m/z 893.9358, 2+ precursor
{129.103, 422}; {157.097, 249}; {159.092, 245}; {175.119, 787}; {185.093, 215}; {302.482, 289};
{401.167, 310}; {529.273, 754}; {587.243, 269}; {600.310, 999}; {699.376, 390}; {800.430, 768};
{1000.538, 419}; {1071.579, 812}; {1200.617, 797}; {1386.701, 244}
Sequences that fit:
- SPTDWEASITVAPEQR 99%
Modifications: none
Theoretical neutral mass: 1785.8533 Da
Mass error: +2.1 ppm
Bonds covered: 10 of 15
Order taken from the database: S1-P2, T3-D4, S8-I9, P13-Q15
Fragment ions:
{129.103, 422} <?>; {157.097, 249} <a2>; {159.092, 245} <Imm-W>; {175.119, 787} <y1>; {185.093, 215} <b2>; {302.482, 289} <?>;
{401.167, 310} <b4>; {529.273, 754} <y4>; {587.243, 269} <b5>; {600.310, 999} <y5>; {699.376, 390} <y6>; {800.430, 768} <y7>;
{1000.538, 419} <y9>; {1071.579, 812} <y10>; {1200.617, 797} <y11>; {1386.701, 244} <y12>

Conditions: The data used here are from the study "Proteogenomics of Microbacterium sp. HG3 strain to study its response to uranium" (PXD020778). In terms of species, the sample is from Microbacterium sp. Proteolysis: trypsin. Mass spectrometer: Q Exactive HF.